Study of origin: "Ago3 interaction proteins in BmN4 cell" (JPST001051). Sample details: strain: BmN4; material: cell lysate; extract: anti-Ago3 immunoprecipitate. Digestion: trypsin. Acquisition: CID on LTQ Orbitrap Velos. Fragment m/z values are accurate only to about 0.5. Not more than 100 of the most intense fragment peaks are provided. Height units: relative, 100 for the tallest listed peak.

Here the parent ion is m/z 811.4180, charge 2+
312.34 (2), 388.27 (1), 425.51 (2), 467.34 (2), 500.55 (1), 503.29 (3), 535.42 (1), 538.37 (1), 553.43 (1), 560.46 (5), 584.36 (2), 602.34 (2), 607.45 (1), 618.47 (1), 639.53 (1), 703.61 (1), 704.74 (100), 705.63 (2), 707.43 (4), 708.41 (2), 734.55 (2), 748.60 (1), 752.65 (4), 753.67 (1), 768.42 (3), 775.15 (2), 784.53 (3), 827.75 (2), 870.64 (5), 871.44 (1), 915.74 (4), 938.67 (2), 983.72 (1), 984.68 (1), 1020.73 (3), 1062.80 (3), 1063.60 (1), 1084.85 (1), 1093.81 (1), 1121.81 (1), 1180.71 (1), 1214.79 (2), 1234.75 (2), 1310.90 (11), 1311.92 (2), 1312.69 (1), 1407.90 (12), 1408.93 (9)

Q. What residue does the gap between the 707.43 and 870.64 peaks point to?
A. Peak-to-peak difference 163.21; matches tyrosine (Y), residue mass 163.06.

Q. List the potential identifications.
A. TLPPETLYFGDNVR
Estimated confidence: secure, 99%

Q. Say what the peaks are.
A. 560.46 (y5+), 704.74 (y12++), 707.43 (y6+), 734.55 (b7-H2O+), 752.65 (b7+), 753.67 (b7+ 13C), 870.64 (y7+), 871.44 (y7+ 13C), 915.74 (b8+), 1062.80 (b9+), 1063.60 (b9+ 13C), 1234.75 (b11+), 1310.90 (y11+), 1311.92 (y11+ 13C), 1407.90 (y12+), 1408.93 (y12+ 13C)